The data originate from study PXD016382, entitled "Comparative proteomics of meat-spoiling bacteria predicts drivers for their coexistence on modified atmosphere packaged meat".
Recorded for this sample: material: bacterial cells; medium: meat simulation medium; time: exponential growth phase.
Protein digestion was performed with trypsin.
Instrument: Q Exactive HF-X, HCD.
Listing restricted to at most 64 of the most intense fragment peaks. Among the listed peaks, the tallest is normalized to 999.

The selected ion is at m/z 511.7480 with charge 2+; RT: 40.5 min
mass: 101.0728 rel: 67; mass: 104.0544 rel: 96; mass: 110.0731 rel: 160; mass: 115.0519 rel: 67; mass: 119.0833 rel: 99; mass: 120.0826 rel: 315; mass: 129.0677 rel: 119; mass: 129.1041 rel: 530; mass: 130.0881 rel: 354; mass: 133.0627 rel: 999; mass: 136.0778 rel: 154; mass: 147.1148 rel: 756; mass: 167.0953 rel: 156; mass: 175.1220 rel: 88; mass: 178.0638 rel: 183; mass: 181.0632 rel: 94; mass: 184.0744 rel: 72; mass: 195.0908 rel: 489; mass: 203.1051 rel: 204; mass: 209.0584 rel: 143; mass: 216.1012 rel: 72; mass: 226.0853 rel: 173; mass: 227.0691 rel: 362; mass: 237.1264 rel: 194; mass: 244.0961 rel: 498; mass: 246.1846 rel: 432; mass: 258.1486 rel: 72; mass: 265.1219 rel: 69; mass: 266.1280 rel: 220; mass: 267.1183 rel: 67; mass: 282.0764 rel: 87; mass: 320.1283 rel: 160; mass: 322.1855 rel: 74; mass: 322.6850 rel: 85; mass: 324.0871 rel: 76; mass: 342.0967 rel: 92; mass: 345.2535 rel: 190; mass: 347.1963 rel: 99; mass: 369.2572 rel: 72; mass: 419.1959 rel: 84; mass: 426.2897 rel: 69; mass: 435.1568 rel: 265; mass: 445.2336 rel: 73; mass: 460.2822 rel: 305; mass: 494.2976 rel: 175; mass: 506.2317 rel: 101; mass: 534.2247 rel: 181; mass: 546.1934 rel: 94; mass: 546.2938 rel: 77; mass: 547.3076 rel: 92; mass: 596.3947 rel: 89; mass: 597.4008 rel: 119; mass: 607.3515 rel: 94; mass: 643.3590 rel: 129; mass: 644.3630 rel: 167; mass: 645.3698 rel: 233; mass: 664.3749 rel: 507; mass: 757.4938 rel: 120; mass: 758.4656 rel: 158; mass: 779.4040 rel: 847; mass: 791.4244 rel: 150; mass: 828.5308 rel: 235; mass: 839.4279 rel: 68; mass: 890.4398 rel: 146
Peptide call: DQDGFDVVK
Probability correct: 0.99
Modified residues: none
Monoisotopic mass: 1021.4716 Da
Mass error: +9.6 ppm
Explained intensity: 50%
Bond coverage: 7 of 8
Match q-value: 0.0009
Measured neutral mass: 1021.481 Da
Order taken from the database: D1-Q2
Fragment assignments: y7 (779.4040), y1 (147.1148), y1-H2O (129.1041), y6 (664.3749), b2 (244.0961), y2 (246.1846), b2-NH3 (227.0691), y1-NH3 (130.0881), imm(F) (120.0826), y4 (460.2822), int DGFD (435.1568), y3 (345.2535), b2-H2O (226.0853), int DGF (320.1283), y8-NH3 (890.4398), b5-NH3 (546.1934), y5 (607.3515), b3-NH3 (342.0967), int GFDV (419.1959), y8-H2O++ (445.2336), a2 (216.1012), imm(Q) (101.0728)
Probable co-eluting peptide: GHALLALAEK [z=2] - b2 (195.0908), b3 (266.1280), y3 (347.1963), y7 (757.4938), y8 (828.5308)